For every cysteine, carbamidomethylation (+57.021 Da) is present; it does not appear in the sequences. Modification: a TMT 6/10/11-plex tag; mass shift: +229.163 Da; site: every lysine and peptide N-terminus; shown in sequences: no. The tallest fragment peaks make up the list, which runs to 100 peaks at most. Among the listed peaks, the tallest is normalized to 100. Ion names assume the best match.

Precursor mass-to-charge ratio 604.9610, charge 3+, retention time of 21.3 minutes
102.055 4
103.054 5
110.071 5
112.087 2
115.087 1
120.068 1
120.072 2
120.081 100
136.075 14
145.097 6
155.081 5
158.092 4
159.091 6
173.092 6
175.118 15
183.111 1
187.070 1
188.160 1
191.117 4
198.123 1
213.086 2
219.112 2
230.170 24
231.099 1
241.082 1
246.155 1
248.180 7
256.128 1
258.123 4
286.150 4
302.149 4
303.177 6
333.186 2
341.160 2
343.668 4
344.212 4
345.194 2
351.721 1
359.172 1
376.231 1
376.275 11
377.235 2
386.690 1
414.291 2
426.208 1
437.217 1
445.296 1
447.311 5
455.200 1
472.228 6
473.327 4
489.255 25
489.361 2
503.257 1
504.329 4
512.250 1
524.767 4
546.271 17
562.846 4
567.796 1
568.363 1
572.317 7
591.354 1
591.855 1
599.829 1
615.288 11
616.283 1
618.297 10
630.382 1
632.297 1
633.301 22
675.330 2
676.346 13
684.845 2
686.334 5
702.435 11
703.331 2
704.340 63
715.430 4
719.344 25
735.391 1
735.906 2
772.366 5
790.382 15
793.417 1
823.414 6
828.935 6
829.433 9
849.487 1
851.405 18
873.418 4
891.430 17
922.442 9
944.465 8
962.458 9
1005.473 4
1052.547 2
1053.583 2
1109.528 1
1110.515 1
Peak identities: y(1) +R (175.118), y(2) +A (246.155), y(3) +G (303.177), y(4) +W (489.255), y(5) +E (618.297), y(6) +T (719.344), y(7) +A (790.382), y(8) +T (891.430), y(9) +A (962.458), y(10) +F (1109.528), b(1) +N (344.212), b(3) +SD (546.271), b(4) +S (633.301), b(5) +A (704.340), b(6) +F (851.405), b(7) +A (922.442), y(1)-NH3 (158.092), y(3)-NH3 (286.150), y(4)-NH3 (472.228), y(7)-H2O (772.366), y(7)-H2O 2+ (386.690), y(8)-H2O (873.418), y(8)-H2O 2+ (437.217), b(4)-H2O (615.288), b(5)-H2O (686.334), b(8)-H2O (1005.473), a(5) (676.346), a(6) (823.414), int(AT-CO) (145.097), int(AT-H2O) (155.081), int(AT) (173.092), int(AF-CO) (191.117), int(TE-H2O) (213.086), int(AF) (219.112), int(TE) (231.099), immonium E (102.055), immonium R-NH3 (112.087), immonium F (120.081), immonium W (159.091), tag ion (230.170)
Sequences that fit: {"NSDSAFATATEWGAR": "confident, 99%"}
Modified residues: only the fixed ones
Molecular formula: C75[13C]4H118N21[15N]O27
Share of listed intensity explained: 73%
Cleavages seen: 13 of 14
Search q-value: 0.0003
Protein's organism: Qipengyuania flava

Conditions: Organism(s): Qipengyuania flava. The study asks how the cold-seep bacterium Erythrobacter flavus 21-3, which lacks the Sox complex, oxidises thiosulfate and makes zero-valent sulfur. TMT proteomics compared cells grown in 2216E medium with or without 40 mM thiosulfate, harvested at 18 h and 36 h, in three biological replicates. Candidate genes were then tested with knockout mutants. Sample conditions: strain: 21-3; genome: CP032228; material: cells; genotype: wild type; medium: 2216E marine broth in artificial seawater. Digestion: trypsin. For these measurements the instrument was Q Exactive Plus and fragmentation was done by HCD.